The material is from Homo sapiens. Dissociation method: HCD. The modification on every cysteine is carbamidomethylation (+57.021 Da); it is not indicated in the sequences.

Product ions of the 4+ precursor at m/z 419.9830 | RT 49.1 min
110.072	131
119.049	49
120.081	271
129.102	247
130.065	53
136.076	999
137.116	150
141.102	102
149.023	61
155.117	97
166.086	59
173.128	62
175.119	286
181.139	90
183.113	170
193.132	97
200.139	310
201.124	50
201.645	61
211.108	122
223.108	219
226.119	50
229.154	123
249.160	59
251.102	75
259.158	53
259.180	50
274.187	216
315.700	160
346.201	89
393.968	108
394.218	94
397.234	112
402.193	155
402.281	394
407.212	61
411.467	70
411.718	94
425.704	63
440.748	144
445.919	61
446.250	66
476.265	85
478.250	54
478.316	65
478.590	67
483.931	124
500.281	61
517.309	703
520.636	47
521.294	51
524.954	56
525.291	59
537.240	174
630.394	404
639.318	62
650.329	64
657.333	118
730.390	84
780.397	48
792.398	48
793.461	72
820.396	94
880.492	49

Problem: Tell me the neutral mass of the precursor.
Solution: In daltons, 1675.903, from (m/z − 1.00728) × 4.

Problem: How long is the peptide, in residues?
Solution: A total of 14 residues.

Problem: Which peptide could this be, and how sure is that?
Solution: NLNDRLASYLDKVR - 0.99

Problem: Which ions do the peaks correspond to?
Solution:
- y1, 175.119
- y2, 274.187
- y3, 402.281
- y3^2, 201.645
- y4, 517.309
- y4^2, 259.158
- y5, 630.394
- y5^2, 315.700
- y6, 793.461
- y6^2, 397.234
- y7, 880.492
- y7^2, 440.748
- y8^2, 476.265
- y11^3, 445.919
- y12^3, 483.931
- y3-17^2, 193.132
- y4-17, 500.281
- b2-17, 211.108
- b7-17, 780.397
- a2, 200.139
- internal SY-28, 223.108
- internal SY, 251.102
- immonium Y, 136.076
- y11^3 M+1, 446.250

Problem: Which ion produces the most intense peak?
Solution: m/z 136.076 represents immonium Y, namely the immonium ion of tyrosine.

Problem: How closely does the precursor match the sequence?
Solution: Calc. m/z 419.9824, error +1.4 ppm.